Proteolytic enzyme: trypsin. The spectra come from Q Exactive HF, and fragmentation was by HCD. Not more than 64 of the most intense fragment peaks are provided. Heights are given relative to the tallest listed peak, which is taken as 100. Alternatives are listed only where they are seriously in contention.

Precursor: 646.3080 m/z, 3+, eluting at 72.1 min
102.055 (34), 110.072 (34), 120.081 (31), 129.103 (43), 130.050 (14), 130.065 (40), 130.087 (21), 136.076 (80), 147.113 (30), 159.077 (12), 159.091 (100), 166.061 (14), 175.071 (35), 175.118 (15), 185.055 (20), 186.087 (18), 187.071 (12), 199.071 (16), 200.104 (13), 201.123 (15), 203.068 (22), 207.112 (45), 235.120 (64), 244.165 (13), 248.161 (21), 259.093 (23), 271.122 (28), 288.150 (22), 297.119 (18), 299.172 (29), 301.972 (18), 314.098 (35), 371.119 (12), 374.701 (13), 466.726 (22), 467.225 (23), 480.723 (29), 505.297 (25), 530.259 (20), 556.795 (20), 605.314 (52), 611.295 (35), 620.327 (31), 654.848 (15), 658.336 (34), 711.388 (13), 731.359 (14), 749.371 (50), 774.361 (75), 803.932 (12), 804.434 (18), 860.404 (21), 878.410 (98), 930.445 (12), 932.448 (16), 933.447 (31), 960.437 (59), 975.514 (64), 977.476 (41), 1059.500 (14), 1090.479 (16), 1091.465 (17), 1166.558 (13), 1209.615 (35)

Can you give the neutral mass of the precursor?
Applying (m/z − 1.00728) × 3 yields 1935.902 Da.

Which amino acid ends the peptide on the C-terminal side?
Lysine, i.e. K.

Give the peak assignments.
147.113 y1 +K; 248.161 y2 +T; 505.297 y5 +GSI; 620.327 y6 +D; 749.371 y7 +E; 878.410 y8 +E; 977.476 y9 +V; 288.150 b2 +MR; 611.295 b5 +PPE; 774.361 b6 +Y; 960.437 b7 +W; 480.723 b7^2+; 1059.500 b8 +V; 530.259 b8^2+; 129.103 y1-H2O; 130.087 y1-NH3; 731.359 y7-H2O; 860.404 y8-H2O; 271.122 b2-NH3; 932.448 a7; 201.123 internal SI; 259.093 internal EE; 102.055 imm(E); 136.076 imm(Y); 159.091 imm(W)

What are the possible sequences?
MRPPEYWVEEDGSITK (confidence 0.99)

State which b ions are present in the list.
b2, b5, b6, b7 and b8.

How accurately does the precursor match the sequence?
Calculated m/z: 646.3085; error: -0.8 ppm.